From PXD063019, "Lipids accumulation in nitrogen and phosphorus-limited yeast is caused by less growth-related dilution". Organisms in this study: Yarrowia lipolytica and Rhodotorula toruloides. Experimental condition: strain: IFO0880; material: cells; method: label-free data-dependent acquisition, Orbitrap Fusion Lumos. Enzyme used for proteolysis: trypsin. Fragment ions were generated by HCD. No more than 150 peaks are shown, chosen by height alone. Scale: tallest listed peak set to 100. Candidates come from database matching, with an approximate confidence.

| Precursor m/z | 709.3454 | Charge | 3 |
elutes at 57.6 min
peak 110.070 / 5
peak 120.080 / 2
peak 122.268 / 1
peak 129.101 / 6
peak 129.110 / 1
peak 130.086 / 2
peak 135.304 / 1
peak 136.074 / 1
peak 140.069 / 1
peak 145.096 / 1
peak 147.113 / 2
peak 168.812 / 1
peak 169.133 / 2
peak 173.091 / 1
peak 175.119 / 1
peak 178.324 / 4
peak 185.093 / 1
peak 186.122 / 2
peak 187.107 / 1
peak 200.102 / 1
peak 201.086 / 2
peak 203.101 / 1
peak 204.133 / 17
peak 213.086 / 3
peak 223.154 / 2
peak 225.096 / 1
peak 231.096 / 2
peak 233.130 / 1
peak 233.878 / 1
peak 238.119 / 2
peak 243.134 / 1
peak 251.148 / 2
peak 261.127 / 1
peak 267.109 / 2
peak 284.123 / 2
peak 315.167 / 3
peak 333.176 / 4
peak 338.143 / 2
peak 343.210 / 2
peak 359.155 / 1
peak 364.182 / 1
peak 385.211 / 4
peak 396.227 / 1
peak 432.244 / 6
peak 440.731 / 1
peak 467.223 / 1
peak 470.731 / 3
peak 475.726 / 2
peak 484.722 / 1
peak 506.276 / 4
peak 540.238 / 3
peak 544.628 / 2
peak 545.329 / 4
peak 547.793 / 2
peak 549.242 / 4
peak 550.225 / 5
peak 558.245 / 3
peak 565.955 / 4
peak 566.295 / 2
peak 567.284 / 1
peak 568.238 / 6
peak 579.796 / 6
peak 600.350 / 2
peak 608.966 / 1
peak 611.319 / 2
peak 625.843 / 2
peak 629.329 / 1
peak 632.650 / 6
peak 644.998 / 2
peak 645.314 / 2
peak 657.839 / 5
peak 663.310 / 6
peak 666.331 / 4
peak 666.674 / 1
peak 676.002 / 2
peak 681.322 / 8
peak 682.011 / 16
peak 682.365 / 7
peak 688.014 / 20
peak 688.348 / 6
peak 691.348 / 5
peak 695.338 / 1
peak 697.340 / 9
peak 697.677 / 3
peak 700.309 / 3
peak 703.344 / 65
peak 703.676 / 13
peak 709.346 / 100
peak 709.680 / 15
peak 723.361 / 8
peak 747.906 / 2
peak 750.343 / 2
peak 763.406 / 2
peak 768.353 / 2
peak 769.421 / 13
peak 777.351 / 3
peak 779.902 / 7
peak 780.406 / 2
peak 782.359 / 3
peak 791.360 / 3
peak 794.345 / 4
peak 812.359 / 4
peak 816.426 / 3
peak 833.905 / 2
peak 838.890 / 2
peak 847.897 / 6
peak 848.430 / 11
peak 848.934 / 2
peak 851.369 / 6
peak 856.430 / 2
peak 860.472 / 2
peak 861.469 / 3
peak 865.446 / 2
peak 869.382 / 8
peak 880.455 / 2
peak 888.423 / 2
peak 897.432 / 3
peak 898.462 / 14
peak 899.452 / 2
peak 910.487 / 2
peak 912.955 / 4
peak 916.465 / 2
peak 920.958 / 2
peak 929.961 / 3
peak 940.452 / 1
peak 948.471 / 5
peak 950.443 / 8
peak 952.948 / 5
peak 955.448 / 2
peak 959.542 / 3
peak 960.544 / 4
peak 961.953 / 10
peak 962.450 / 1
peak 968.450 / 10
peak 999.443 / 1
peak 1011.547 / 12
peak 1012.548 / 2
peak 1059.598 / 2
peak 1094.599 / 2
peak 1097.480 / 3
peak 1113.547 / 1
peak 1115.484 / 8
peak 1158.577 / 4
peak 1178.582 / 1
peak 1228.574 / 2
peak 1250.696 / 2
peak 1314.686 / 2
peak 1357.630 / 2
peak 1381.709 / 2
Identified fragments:
| m/z | ion |
|---|---|
| 147.113 | y1 |
| 204.133 | y2 |
| 333.176 | y3 |
| 432.244 | y4 |
| 545.329 | y5 |
| 769.421 | y7 |
| 385.211 | y7²⁺ |
| 898.462 | y8 |
| 1011.547 | y9 |
| 506.276 | y9²⁺ |
| 1158.577 | y10 |
| 579.796 | y10²⁺ |
| 629.329 | y11²⁺ |
| 657.839 | y12²⁺ |
| 723.361 | y13²⁺ |
| 779.902 | y14²⁺ |
| 848.430 | y15²⁺ |
| 912.955 | y16²⁺ |
| 608.966 | y16³⁺ |
| 948.471 | y17²⁺ |
| 632.650 | y17³⁺ |
| 666.331 | y18³⁺ |
| 231.096 | b2 |
| 568.238 | b5 |
| 681.322 | b6 |
| 812.359 | b7 |
| 869.382 | b8 |
| 968.450 | b9 |
| 1115.484 | b10 |
| 558.245 | b10²⁺ |
| 1228.574 | b11 |
| 791.360 | b14²⁺ |
| 847.897 | b15²⁺ |
| 897.432 | b16²⁺ |
| 961.953 | b17²⁺ |
| 129.101 | y1-H2O |
| 130.086 | y1-NH3 |
| 186.122 | y2-H2O |
| 187.107 | y2-NH3 |
| 315.167 | y3-H2O |
| 880.455 | y8-H2O |
| 440.731 | y8-H2O²⁺ |
| 547.793 | y10-CH4SO²⁺ |
| 625.843 | y12-CH4SO²⁺ |
| 1381.709 | y13-CH4SO |
| 747.906 | y14-CH4SO²⁺ |
| 916.465 | y17-CH4SO²⁺ |
| 213.086 | b2-H2O |
| 284.123 | b3-H2O |
| 550.225 | b5-H2O |
| 663.310 | b6-H2O |
| 794.345 | b7-H2O |
| 851.369 | b8-H2O |
| 950.443 | b9-H2O |
| 475.726 | b9-H2O²⁺ |
| 1097.480 | b10-H2O |
| 549.242 | b10-H2O²⁺ |
| 838.890 | b15-H2O²⁺ |
| 888.423 | b16-H2O²⁺ |
| 952.948 | b17-H2O²⁺ |
| 203.101 | a2 |
| 540.238 | a5 |
| 940.452 | a9 |
| 688.014 | p-CH4SO³⁺ |
| 703.344 | p-H2O³⁺ |
| 709.346 | p³⁺ |
| 145.096 | internal TA-CO |
| 173.091 | internal TA |
| 201.086 | internal AE |
| 223.154 | internal HI-CO |
| 225.096 | internal SH |
| 233.130 | internal M(+15.99)I-CO |
| 243.134 | internal IE |
| 251.148 | internal HI |
| 261.127 | internal M(+15.99)I |
| 267.109 | internal EH |
| 338.143 | internal AEH |
| 467.223 | internal IESH |
| 110.070 | imm(H) |
| 688.348 | p-CH4SO³⁺ 13C |
| 703.676 | p-H2O³⁺ 13C |
| 709.680 | p³⁺ 13C |
| 780.406 | y14²⁺ 13C |
| 848.934 | y15²⁺ 13C |
| 962.450 | b17²⁺ 13C |
| 1012.548 | y9 13C |
Matches: {"ETAEHIMGVM(+15.99)IESHLVEGK": "near certain"}
Modifications: oxidation on M10 | Chemical formula: C90H148N24O31S2 | Monoisotopic mass: 2125.0184 Da | Precursor error: -1.9 ppm | Explained intensity: 79% | Bonds covered: 17 of 18 | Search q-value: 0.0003 | Order taken from the database: S13-H14